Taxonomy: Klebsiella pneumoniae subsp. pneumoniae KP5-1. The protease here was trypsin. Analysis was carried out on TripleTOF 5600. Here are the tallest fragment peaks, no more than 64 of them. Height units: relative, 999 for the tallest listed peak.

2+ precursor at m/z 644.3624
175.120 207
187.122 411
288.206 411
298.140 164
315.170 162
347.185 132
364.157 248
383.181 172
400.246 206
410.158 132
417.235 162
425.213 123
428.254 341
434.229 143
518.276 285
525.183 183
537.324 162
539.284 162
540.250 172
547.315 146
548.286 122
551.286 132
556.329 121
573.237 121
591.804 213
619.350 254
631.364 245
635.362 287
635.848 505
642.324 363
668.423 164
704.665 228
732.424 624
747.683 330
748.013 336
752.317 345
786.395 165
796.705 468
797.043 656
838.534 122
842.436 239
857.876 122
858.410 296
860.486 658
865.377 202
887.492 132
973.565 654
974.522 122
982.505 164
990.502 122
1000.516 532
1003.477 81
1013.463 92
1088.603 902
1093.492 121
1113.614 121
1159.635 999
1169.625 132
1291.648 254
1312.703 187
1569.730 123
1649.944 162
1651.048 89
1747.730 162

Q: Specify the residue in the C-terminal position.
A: R = arginine.

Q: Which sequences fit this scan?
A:
- KADLQTLTELR - almost certain, 99%

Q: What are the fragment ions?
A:
m/z 175.12: y1+
m/z 288.21: y2+
m/z 417.24: y3+
m/z 631.36: y5+
m/z 732.42: y6+
m/z 860.49: y7+
m/z 973.57: y8+
m/z 1088.60: y9+
m/z 1159.64: y10+
m/z 315.17: b3+
m/z 428.25: b4+
m/z 556.33: b5+
m/z 1000.52: b9+
m/z 1113.61: b10+
m/z 298.14: b3-NH3+
m/z 539.28: b5-NH3+
m/z 982.51: b9-H2O+
m/z 635.36: prec-H2O++
m/z 635.85: prec-NH3++

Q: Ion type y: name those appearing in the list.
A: y1, y2, y3, y5, y6, y7, y8, y9 and y10.

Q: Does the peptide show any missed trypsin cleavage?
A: 1, C-terminal to K1.

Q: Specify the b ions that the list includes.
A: b3, b4, b5, b9 and b10.

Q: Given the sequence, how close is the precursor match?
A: Expected m/z 644.3670; deviation -7.1 ppm.